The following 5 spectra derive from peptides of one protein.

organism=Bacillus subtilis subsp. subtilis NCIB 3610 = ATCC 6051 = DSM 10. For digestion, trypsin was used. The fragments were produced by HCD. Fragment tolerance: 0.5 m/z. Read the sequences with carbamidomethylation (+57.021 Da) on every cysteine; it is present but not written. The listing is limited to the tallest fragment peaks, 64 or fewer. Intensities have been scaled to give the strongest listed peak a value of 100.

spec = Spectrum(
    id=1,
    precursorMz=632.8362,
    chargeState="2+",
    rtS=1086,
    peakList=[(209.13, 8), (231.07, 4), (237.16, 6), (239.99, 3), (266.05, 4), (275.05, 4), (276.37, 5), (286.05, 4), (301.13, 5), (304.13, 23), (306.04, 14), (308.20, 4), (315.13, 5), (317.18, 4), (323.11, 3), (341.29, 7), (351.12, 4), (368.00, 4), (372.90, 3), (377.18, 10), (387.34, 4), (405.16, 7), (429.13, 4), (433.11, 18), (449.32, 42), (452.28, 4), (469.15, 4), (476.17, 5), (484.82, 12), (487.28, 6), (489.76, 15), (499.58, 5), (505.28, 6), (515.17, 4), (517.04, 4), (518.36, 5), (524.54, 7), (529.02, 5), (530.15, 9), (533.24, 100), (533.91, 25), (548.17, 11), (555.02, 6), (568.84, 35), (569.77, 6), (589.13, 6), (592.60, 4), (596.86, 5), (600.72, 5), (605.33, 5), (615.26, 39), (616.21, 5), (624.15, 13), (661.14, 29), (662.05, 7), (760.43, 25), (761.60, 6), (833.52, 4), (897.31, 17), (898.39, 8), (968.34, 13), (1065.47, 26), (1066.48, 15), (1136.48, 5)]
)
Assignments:
304.13  y2 +ER
433.11  y3 +E
548.17  y4 +D
661.14  y5 +I
760.43  y6 +V
897.31  y7 +H
449.32  y7++
968.34  y8 +A
484.82  y8++
1065.47  y9 +P
533.24  y9++
1136.48  y10 +A
568.84  y10++
505.28  b5
286.05  y2-H2O
530.15  y4-H2O
351.12  b4-NH3
487.28  b5-H2O
662.05  y5 iso1
761.60  y6 iso1
898.39  y7 iso1
1066.48  y9 iso1
Proposed peptide: KAPAHVIDEER [firm]

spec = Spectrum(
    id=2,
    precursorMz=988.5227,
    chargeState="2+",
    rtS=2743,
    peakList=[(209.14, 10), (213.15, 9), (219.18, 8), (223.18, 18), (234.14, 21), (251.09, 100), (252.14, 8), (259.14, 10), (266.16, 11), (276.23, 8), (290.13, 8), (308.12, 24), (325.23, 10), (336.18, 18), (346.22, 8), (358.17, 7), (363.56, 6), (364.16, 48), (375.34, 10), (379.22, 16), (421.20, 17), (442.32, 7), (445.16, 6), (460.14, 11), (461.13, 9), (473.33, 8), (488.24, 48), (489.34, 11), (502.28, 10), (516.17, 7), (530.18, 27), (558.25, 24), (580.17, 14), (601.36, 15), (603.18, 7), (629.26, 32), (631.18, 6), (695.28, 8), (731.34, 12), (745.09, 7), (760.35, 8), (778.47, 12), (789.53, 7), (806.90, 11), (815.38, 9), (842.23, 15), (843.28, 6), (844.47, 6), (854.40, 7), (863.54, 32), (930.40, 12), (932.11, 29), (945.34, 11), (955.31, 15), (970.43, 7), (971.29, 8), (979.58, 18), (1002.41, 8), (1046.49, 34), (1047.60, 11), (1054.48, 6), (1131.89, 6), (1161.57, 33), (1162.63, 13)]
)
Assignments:
276.23  y2 +TR
488.24  y4 +IV
603.18  y5 +D
731.34  y6 +Q
844.47  y7 +L
945.34  y8 +T
473.33  y8++
1046.49  y9 +T
1161.57  y10 +D
778.47  y13++ +HAW
806.90  y14++ +G
863.54  y15++ +L
932.11  y16++ +H
251.09  b2 +LH
364.16  b3 +L
421.20  b4 +G
558.25  b5 +H
629.26  b6 +A
815.38  b7 +W
930.40  b8 +D
516.17  b9++ +T
259.14  y2-NH3
358.17  y3-NH3
854.40  y15-H2O++
346.22  b3-H2O
223.18  a2
336.18  a3
530.18  a5
601.36  a6
979.58  prec-H2O++
489.34  y4 iso1
1047.60  y9 iso1
1162.63  y10 iso1
Proposed peptide: LHLGHAWDTTLQDIVTR [firm]

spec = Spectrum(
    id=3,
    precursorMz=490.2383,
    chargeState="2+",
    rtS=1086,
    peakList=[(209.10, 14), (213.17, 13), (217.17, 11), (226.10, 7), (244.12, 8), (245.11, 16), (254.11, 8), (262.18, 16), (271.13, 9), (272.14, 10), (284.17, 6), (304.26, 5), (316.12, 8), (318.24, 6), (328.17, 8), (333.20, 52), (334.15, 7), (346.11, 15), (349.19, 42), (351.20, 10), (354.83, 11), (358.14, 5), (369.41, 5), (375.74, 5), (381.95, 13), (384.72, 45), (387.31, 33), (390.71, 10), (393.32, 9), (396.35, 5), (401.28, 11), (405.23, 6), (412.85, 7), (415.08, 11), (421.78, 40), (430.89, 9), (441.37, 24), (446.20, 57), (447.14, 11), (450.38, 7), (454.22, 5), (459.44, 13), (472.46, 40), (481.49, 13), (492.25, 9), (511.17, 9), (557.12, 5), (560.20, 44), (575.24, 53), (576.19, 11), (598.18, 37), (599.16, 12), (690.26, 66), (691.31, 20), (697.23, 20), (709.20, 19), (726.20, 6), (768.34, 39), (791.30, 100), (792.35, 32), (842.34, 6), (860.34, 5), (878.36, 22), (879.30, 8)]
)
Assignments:
262.18  y2 +SR
333.20  y3 +A
446.20  y4 +I
575.24  y5 +E
690.26  y6 +D
791.30  y7 +T
396.35  y7++
878.36  y8 +S
405.23  b4
244.12  y2-H2O
245.11  y2-NH3
316.12  y3-NH3
860.34  y8-H2O
272.14  b3-H2O
447.14  y4 iso1
576.19  y5 iso1
691.31  y6 iso1
792.35  y7 iso1
879.30  y8 iso1
Proposed peptide: TSTDEIASR [firm]

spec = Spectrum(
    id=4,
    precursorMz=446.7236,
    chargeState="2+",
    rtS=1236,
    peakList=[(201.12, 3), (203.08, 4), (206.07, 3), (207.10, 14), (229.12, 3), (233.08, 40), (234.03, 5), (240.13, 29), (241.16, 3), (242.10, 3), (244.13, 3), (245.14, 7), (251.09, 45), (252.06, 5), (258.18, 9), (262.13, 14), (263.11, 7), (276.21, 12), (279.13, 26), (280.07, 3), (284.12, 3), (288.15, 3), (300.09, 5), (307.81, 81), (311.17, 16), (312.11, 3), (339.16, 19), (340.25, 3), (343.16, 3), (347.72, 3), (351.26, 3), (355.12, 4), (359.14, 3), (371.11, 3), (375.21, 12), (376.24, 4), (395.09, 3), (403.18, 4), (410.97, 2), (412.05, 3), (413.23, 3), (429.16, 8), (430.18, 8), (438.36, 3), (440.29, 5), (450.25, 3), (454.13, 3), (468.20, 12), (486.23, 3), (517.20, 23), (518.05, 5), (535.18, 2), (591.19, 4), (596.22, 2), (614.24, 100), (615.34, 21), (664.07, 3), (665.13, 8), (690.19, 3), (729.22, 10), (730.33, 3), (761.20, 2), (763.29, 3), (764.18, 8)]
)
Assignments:
276.21  y2 +EK
375.21  y3 +V
517.20  y5 +AA
614.24  y6 +P
307.81  y6++
729.22  y7 +D
279.13  b2 +YD
258.18  y2-H2O
596.22  y6-H2O
251.09  a2
429.16  b4-H2O or y4-NH3
615.34  y6 iso1
730.33  y7 iso1
Proposed peptide: YDPAAVEK [firm]

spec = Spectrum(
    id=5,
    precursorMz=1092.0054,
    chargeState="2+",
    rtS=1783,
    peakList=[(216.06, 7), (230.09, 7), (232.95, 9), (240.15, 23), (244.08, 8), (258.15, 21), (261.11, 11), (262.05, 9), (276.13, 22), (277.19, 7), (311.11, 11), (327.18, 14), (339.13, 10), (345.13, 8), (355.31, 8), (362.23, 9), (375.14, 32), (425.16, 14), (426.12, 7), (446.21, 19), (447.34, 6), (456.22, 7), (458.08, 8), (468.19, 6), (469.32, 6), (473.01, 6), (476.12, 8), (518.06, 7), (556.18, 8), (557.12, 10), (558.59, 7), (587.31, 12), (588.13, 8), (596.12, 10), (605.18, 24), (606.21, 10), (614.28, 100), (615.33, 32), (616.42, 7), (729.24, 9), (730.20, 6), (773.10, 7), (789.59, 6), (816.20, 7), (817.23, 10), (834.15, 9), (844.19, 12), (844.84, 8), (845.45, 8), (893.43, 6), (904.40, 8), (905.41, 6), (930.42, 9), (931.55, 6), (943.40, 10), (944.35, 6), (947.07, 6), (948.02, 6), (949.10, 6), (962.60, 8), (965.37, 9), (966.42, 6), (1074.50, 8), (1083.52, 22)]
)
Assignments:
276.13  y2 +EK
375.14  y3 +V
446.21  y4 +A
614.28  y6 +PA
729.24  y7 +D
261.11  b2 +ME
362.23  b3 +T
476.12  b4 +N
605.18  b5 +E
965.37  b8 +QTM
258.15  y2-H2O
458.08  b4-H2O
587.31  b5-H2O
816.20  b7-H2O
817.23  b7-NH3
232.95  a2
447.34  y4 iso1
606.21  b5 iso1
615.33  y6 iso1
966.42  b8 iso1
Proposed peptide: METNEQTMPTKYDPAAVEK [firm]

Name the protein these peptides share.
Valine--tRNA ligase (valS, Q05873).

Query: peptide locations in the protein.
METNEQTMPTKYDPAAVEK (1-19), YDPAAVEK (12-19), LHLGHAWDTTLQDIVTR (55-71), TSTDEIASR (758-766), KAPAHVIDEER (848-858).

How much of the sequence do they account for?
6% (56 of 880 residues).